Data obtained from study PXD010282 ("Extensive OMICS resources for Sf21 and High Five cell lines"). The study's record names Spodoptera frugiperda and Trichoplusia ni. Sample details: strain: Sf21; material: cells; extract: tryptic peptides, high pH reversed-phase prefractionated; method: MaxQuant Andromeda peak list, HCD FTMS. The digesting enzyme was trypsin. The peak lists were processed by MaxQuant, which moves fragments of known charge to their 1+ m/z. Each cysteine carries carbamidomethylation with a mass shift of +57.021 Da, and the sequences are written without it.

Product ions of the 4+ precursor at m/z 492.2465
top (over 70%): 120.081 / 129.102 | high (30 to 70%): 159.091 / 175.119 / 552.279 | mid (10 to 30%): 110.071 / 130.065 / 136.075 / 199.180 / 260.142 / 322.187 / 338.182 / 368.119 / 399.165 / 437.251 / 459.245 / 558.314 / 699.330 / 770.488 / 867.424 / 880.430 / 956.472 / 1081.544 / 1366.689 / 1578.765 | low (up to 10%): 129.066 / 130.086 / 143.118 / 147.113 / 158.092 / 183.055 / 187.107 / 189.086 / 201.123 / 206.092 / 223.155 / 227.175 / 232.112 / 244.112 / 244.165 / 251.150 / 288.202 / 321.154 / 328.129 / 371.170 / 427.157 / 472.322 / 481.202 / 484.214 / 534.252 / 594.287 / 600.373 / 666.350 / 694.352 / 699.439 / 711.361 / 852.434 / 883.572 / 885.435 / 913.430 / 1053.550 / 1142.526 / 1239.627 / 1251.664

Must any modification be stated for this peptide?
No modification to report.

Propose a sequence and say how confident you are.
GAMKPDDRPLWFDVYR
Reliability: firm

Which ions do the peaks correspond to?
120.081: F immonium | 129.066: b2 | 136.075: Y immonium | 158.092: y1-17 | 159.091: W immonium | 175.119: y1 | 232.112: a3 | 260.142: internal MK | 321.154: y2-17 | 338.182: y2 | 437.251: y3 | 484.214: internal PDDR | 552.279: y4 | 694.352: internal PDDRPL | 1053.550: a10 | 1081.544: b10 | 1251.664: y9 | 1366.689: y10 | 1578.765: y12

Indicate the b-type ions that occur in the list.
b2 and b10.

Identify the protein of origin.
Small ribosomal subunit protein mS23 (LOC118264727, A0A9R0EH93, Spodoptera frugiperda), residues 23 to 38.

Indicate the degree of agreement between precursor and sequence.
The m/z should be 492.2465 in theory, so the error is +0.1 ppm.